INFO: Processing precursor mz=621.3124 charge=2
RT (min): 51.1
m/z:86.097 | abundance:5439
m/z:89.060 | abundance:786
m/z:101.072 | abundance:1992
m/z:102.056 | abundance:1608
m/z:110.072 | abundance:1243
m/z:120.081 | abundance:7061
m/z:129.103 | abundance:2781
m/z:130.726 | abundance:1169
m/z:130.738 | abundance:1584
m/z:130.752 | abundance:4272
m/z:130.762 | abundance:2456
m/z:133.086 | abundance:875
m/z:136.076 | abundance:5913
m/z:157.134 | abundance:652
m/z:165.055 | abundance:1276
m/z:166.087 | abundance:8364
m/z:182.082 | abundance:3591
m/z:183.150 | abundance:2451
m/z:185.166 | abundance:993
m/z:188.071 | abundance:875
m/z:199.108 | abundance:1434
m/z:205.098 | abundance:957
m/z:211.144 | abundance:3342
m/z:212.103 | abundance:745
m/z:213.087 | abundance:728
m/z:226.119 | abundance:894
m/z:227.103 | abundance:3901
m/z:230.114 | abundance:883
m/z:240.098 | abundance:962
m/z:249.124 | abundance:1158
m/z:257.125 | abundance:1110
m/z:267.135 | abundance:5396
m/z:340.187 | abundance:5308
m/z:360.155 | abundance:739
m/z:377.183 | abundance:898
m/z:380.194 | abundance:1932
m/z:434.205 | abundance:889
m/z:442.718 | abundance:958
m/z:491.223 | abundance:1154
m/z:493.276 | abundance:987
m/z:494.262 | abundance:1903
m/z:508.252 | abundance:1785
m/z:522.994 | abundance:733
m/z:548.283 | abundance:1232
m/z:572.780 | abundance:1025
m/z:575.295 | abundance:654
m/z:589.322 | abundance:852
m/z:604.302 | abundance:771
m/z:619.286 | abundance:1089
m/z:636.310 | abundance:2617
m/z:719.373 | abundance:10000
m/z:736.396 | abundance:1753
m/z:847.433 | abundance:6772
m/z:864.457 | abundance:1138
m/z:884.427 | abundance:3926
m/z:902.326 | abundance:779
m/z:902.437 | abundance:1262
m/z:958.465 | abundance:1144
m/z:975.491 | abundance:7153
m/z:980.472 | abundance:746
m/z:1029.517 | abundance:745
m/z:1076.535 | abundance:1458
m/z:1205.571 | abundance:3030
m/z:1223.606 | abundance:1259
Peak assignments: 86.097 = L/I immonium, 101.072 = Q immonium, 102.056 = E immonium, 120.081 = F immonium, 166.087 = y1, 183.150 = a2, 199.108 = int PE-CO, 211.144 = b2, 212.103 = int QT-H2O, 226.119 = int PQ, 227.103 = int PE, 230.114 = int QT, 249.124 = y2-H2O, 257.125 = int QQ, 267.135 = y2, 340.187 = b3, 377.183 = y3-H2O, 380.194 = int PGPQ, 494.262 = b5, 508.252 = int PGPQQ, 636.310 = int PGPQQQ, 719.373 = b7, 847.433 = b8, 884.427 = y8-H2O, 902.437 = y8, 958.465 = b9-NH3, 975.491 = b9, 1076.535 = b10
Best match: LPEPGPQQQTF, 0.99
Modifications: none
Theoretical neutral mass: 1240.6088 Da
Mass error: +1.2 ppm
Explained intensity: 64%
Backbone bonds with an ion: 7 of 10
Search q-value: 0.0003
From protein: ETS translocation variant 5 (ETV5, P41161)
Species: Homo sapiens
Precursor neutral mass: 1240.610 Da
Stretches of unproven order: L1-P2, P4-G5, P6-Q7

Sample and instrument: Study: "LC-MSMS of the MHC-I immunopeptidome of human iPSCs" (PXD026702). The specimen is from Homo sapiens. The study profiles MHC class I-presented peptides of human induced pluripotent stem cells to find pluripotency-associated peptides that could serve as shared tumor-specific antigens. Three iPSC lines were analysed either untreated or after interferon gamma treatment to raise MHC-I levels, each in two technical injections. Sample preparation did not include digestion with a protease. Instrument: Q Exactive HF.